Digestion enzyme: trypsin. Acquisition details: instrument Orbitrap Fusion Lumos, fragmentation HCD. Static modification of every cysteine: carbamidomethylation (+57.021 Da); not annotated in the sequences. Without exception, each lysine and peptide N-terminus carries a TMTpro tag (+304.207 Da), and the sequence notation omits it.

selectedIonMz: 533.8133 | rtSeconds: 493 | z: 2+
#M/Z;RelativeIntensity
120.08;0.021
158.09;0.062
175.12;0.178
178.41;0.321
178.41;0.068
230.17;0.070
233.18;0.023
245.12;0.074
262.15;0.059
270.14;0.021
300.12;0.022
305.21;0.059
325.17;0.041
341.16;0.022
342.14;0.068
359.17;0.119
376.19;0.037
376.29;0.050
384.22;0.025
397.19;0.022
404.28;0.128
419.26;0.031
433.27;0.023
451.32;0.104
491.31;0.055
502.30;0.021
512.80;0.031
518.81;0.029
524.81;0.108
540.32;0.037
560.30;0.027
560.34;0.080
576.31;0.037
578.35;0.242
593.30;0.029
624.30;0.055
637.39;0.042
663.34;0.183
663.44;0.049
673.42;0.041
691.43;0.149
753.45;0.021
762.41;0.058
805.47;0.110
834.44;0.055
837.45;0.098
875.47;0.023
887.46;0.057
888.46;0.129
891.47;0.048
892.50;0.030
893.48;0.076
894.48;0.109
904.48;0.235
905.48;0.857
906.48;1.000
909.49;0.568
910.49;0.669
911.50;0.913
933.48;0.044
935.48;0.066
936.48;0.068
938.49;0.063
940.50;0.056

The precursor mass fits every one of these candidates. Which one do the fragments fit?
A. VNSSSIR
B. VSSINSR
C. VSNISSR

Result: B, VSSINSR.

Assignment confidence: very high, 99%
What each peak is: y1-NH3 (158.09); y1 (175.12); y2-NH3 (245.12); y2 (262.15); intact tag (305.21); y3-NH3 (359.17); y3 (376.19); a1 (376.29); b1 (404.28); b2 (491.31); p-H2O²⁺ (524.81); b3-H2O (560.34); y5 (576.31); b3 (578.35); y6 (663.34); a4 (663.44); b4-H2O (673.42); b4 (691.43); b5 (805.47); b6-NH3 (875.47); b6 (892.50)